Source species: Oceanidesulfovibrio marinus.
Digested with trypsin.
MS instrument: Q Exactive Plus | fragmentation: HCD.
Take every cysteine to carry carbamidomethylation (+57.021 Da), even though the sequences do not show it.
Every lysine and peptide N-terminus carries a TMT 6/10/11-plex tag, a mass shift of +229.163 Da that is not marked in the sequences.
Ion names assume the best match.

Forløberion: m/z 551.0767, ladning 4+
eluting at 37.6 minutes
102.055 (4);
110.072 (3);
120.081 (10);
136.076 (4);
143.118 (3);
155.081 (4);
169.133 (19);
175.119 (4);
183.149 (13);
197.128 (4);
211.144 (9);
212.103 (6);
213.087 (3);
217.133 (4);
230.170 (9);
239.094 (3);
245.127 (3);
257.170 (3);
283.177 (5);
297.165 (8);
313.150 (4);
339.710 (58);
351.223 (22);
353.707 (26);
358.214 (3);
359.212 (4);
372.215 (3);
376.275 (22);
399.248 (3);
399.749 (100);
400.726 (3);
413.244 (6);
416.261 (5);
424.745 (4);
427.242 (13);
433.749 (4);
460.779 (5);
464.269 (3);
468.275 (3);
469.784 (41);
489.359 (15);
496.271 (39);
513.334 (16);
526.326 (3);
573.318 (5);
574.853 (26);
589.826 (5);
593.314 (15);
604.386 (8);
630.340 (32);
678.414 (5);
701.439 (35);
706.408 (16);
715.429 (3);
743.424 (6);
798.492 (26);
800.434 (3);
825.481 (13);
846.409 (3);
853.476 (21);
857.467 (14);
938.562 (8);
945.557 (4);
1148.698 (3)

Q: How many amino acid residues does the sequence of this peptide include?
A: 18 residues.

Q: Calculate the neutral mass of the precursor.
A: From (m/z − 1.00728) × 4 we get 2200.278 Da.

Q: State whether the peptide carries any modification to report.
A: Modifications to report: none.

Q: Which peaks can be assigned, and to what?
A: y_1 +K = 376.275, y_2 +H = 513.334, y_2++ = 257.170, y_6 = 938.562, y_6++ = 469.784, y_7++ +L = 526.326, y_7+++ = 351.223, y_8 +P = 1148.698, y_8++ = 574.853, b_4 = 573.318, b_5 +G = 630.340, b_6 +I = 743.424, b_8 +GG = 857.467, y_6-H2O++ = 460.779, a_6 = 715.429, internal GGP = 212.103, internal PTN = 313.150, imm H = 110.072, whole tag = 230.170

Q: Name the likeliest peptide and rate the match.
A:
  NTGAGIGGPVPLPTNIHK - 99%

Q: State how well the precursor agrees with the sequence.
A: The mass error is +2.0 ppm, as the calculated m/z is 551.0756.